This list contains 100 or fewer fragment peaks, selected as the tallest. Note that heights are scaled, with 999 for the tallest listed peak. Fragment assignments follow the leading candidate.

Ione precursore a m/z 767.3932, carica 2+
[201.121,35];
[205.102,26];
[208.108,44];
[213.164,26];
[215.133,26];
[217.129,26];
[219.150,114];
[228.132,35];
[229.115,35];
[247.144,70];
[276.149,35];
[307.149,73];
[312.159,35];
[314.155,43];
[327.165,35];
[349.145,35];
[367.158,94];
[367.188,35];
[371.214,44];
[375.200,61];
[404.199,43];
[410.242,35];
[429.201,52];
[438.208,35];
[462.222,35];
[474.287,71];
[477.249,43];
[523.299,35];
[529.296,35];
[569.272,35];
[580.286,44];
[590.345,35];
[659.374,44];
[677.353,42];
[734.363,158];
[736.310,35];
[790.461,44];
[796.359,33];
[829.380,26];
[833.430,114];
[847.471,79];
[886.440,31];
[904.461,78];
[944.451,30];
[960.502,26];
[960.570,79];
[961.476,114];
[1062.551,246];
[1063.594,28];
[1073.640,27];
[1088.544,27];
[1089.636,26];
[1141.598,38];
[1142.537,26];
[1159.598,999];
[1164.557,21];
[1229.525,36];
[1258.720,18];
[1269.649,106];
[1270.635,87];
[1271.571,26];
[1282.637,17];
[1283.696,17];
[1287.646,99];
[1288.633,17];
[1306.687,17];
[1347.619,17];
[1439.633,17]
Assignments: 1159.598: y10, 1062.551: y9, 734.363: y5, 961.476: y8, 219.150: a2, 833.430: y6, 1269.649: y11-H2O, 1287.646: y11, 1270.635: y11-NH3, 904.461: y7, 474.287: y3, 247.144: b2, 375.200: b3, 1141.598: y10-H2O, 228.132: internal VQ, 327.165: internal QPT, 944.451: y8-NH3
Sequences that fit:
1) FVQPTGAVMEWLR [secure]
Mods: none; Chemical formula: C71H108N18O18S; Precursor mass error: -5.9 ppm; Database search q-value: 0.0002; Precursor neutral mass: 1532.772 Da

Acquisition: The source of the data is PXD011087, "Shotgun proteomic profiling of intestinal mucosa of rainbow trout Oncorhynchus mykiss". Sample organism: Oncorhynchus mykiss. Rainbow trout were bath-exposed to Yersinia ruckeri biotype 1 (CSF007-82) or biotype 2 (A7959-11), or mock-exposed to sterile broth, and the posterior intestinal mucosa was sampled to profile proteome changes. Pools of three fish form three biological replicates per group; these runs are the information-dependent acquisition runs at 3 days post exposure. Recorded for this sample: material: posterior intestinal mucosa; treatment: Yersinia ruckeri biotype 1 (CSF007-82) bath exposure; time: 3 days post exposure; extract: FASP tryptic digest. Peptides were produced with trypsin as the protease. What were the spectra measured on? TripleTOF 5600.